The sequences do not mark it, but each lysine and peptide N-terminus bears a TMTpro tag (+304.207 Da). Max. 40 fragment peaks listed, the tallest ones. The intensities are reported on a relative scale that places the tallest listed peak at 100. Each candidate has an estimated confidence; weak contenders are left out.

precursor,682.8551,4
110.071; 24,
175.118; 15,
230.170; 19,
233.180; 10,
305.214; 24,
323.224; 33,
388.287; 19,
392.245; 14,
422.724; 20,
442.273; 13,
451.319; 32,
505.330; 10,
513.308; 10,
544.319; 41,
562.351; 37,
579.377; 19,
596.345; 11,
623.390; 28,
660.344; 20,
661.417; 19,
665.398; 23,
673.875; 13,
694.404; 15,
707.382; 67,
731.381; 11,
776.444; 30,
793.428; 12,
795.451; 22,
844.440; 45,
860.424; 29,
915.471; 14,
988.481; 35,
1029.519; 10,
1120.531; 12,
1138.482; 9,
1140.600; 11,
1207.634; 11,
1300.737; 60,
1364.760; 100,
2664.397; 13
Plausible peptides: {"SLGVDM[+15.9949]DDKNNAHYAVQAR": "confident, 99%"}
Formula: C103[13C]14H188N30[15N]4O38S; Calculated mass: 2727.3896 Da; Mass error: +0.6 ppm; Share of listed intensity explained: 40%; Bond coverage: 12 of 18; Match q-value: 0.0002; Source protein: GTP-binding protein 4 (Gtpbp4, Q99ME9); Measured neutral mass: 2727.391 Da; Residues whose order the peaks leave open: M6-K9, A15-A18
Identified fragments: 110.071 is Imm-H, 175.118 is y1, 305.214 is whole tag, 392.245 is b1, 422.724 is y7 2+, 505.330 is b2, 544.319 is y5, 562.351 is b3, 661.417 is b4, 707.382 is y6, 776.444 is b5, 793.428 is b9 2+, 844.440 is y7, 915.471 is y8, 1029.519 is y9

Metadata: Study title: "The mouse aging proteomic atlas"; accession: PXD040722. The sample comes from Mus musculus. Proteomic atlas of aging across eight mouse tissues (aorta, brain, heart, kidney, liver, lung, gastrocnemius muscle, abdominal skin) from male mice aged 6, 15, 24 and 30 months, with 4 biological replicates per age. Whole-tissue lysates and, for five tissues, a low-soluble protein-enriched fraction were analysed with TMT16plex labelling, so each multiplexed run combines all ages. Experimental condition: strain: C57BL/6J; genotype: wild type; mixed in run: ages 6, 15, 24 and 30 months. Digestion protease: trypsin. The experiment used Orbitrap Fusion Lumos as its mass spectrometer.